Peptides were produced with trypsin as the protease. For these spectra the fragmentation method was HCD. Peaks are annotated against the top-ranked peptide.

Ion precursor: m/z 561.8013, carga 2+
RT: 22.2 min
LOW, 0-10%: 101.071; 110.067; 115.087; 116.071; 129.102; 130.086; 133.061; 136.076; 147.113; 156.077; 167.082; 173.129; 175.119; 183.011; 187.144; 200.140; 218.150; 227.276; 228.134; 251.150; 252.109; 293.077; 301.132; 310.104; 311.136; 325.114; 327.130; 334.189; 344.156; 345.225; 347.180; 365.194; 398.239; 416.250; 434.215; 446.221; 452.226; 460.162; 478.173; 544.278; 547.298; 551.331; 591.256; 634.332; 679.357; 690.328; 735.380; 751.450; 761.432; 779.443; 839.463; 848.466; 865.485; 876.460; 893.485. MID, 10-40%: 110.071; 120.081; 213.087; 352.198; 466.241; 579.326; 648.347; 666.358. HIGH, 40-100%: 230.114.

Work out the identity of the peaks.
mz,ion
133.061,y1
230.114,y2
344.156,y3
544.278,y5
352.198,b3
466.241,b4
579.326,b5
666.358,b6
779.443,b7
893.485,b8
213.087,y2-NH3
327.130,y3-NH3
446.221,y8-NH3(2+)
334.189,b3-H2O
648.347,b6-H2O
761.432,b7-H2O
876.460,b8-NH3
187.144,a2
551.331,a5
751.450,a7
865.485,a8
200.140,int(NI-CO)
228.134,int(NI)
251.150,int(IH)
252.109,int(HN)
365.194,int(IHN)
452.226,int(HNIS)
110.071,imm. H

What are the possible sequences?
TIHNISLNPN (confidence 0.99)

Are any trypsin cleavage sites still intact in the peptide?
Count: 0.

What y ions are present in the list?
y1, y2, y3 and y5.

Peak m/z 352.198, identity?
Assignment for m/z 352.198: b3, i.e. the first 3 residues (TIH), charge 1+.